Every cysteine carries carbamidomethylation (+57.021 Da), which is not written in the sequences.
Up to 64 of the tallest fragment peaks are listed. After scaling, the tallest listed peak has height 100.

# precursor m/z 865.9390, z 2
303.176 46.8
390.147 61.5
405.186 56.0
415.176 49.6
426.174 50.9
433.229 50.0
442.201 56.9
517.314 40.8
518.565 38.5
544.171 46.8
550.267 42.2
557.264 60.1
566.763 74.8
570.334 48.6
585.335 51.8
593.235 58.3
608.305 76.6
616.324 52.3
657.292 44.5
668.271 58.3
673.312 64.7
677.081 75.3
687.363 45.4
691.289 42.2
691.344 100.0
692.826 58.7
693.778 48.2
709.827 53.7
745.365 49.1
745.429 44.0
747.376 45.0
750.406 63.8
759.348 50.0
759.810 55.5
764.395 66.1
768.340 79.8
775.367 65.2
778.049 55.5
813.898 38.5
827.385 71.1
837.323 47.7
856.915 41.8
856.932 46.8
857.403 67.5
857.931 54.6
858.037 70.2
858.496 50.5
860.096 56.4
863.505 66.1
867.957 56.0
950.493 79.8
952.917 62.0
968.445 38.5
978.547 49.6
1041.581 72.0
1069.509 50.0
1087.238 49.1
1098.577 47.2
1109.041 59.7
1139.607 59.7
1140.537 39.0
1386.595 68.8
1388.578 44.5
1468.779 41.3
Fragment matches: 517.314 is y5+, 745.429 is y7+ +DI, 858.496 is y8+ +L, 442.201 is b4+, 657.292 is b6+ +SQ, 764.395 is y14-H2O++, 768.340 is b7-H2O+, 968.445 is b9-H2O+, 856.932 is parent-H2O++, 857.403 is parent-NH3++
Ranked matches:
- ANQQSQESLDIASALR (0.90)
Elemental formula: C70H119N23O28
Calculated mass: 1729.8595 Da
Precursor mass error: +2.3 ppm
Intensity explained: 15%
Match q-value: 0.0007
Protein: THIF-type NAD/FAD binding fold domain-containing protein (NEF87_003305, A0ABY6HU23)
Location: 265-280
Species: Candidatus Lokiarchaeum
Observed mass: 1729.863 Da
Residues whose order the peaks leave open: A1-Q4, S5-Q6, E7-S8, D10-I11, A12-R16

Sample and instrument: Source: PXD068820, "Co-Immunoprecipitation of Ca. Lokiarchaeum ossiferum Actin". Organism(s): Candidatus Lokiarchaeum ossiferum. Sample conditions: material: formaldehyde-crosslinked cell lysate; treatment: anti-Lokiactin antibody pull-down; extract: immunoprecipitation, on-bead digest. The digest was prepared with trypsin. Tandem mass spectra were obtained on timsTOF HT.